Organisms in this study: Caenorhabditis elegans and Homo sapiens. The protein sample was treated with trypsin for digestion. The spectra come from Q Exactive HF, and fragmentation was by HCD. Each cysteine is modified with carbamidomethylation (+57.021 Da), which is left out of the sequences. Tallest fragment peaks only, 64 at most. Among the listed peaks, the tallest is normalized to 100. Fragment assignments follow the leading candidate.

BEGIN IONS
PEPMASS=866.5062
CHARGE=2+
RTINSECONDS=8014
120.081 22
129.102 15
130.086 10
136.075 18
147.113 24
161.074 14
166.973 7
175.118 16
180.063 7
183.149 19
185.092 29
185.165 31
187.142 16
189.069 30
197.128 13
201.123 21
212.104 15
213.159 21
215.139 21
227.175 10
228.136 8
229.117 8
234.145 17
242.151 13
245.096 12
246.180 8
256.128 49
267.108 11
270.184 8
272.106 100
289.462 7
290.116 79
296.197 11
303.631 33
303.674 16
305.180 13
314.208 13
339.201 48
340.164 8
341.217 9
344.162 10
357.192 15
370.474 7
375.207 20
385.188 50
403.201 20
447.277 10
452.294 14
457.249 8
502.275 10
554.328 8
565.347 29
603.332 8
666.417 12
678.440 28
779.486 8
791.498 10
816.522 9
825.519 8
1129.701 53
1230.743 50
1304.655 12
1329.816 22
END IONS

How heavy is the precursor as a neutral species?
1730.998 Da, which is the difference m/z − 1.00728 multiplied by 2.

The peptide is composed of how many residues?
Length: 16 residues.

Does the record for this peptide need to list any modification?
No, there is none to report.

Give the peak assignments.
147.113 (y1 +K), 234.145 (y2 +S), 305.180 (y3 +A), 791.498 (y7), 1129.701 (y10 +PLQ), 565.347 (y10 2+), 1230.743 (y11 +T), 1329.816 (y12 +V), 189.069 (b2 +GM), 290.116 (b3 +T), 403.201 (b4 +L), 502.275 (b5 +V), 129.102 (y1-H2O), 130.086 (y1-NH3), 272.106 (b3-H2O), 385.188 (b4-H2O), 161.074 (a2), 375.207 (a4), 185.165 (int(LV-CO)), 197.128 (int(TL-H2O)), 201.123 (int(VT)), 213.159 (int(LV)), 215.139 (int(TL)), 227.175 (int(LL)), 242.151 (int(LQ)), 296.197 (int(TLV-H2O)), 314.208 (int(TLV)), 339.201 (int(PLQ)), 120.081 (Imm-F)

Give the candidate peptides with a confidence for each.
GMTLVTPLQLLLFASK
Probability: 0.99

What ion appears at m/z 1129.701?
The peak at m/z 1129.701 belongs to y10, i.e. the last 10 residues (PLQLLLFASK), charge 1+.

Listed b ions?
b2, b3, b4 and b5.

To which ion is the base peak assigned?
m/z 272.106 represents b3-H2O, namely the first 3 residues (GMT), charge 1+ after loss of water.

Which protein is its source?
ATP-dependent RNA helicase A (DHX9, Q08211, Homo sapiens), residues 1058 to 1073.